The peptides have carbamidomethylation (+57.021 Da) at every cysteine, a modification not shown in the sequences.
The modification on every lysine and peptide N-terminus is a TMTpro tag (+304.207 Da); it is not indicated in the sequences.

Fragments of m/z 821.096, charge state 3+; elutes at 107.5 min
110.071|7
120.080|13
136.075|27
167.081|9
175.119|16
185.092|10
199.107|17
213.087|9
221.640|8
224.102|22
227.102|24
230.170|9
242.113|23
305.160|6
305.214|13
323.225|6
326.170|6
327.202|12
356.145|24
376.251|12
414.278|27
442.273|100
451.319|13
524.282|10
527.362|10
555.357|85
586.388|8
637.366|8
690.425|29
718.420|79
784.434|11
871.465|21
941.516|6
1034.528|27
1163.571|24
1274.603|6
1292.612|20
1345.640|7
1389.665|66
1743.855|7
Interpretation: HLYPSGLPEEYSFLTTFR (confidence 99%)
PTMs: only the fixed ones | Calculated mass: 2460.2650 Da | Intensity explained: 90% | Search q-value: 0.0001 | From protein: Collagen alpha-1(IX) chain (Col9a1, Q05722) | Species: Mus musculus | Neutral mass: 2460.266 Da | Order not fixed by the main ion series: P4-L7, T15-F17
Peak annotations: 175.119 y(1) +R, 524.282 y(4) +TTF, 637.366 y(5) +L, 784.434 y(6) +F, 871.465 y(7) +S, 1034.528 y(8) +Y, 1163.571 y(9) +E, 1292.612 y(10) +E, 1389.665 y(11) +P, 1743.855 y(15), 442.273 b(1) +H, 221.640 b(1)(2+), 555.357 b(2) +L, 718.420 b(3) +Y, 305.160 y(2)-NH3, 1274.603 y(10)-H2O, 941.516 b(6)-H2O, 414.278 a(1), 527.362 a(2), 690.425 a(3), 167.081 int PS-H2O, 185.092 int PS, 199.107 int PE-CO, 224.102 int PSG-H2O, 227.102 int PE, 242.113 int PSG, 356.145 int PEE, 110.071 immonium H, 120.080 immonium F, 136.075 immonium Y, 305.214 cleaved tag

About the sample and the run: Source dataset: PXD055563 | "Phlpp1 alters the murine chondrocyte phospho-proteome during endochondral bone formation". Organism: Mus musculus. Protein digestion was performed with trypsin. Instrument = Orbitrap Fusion Lumos.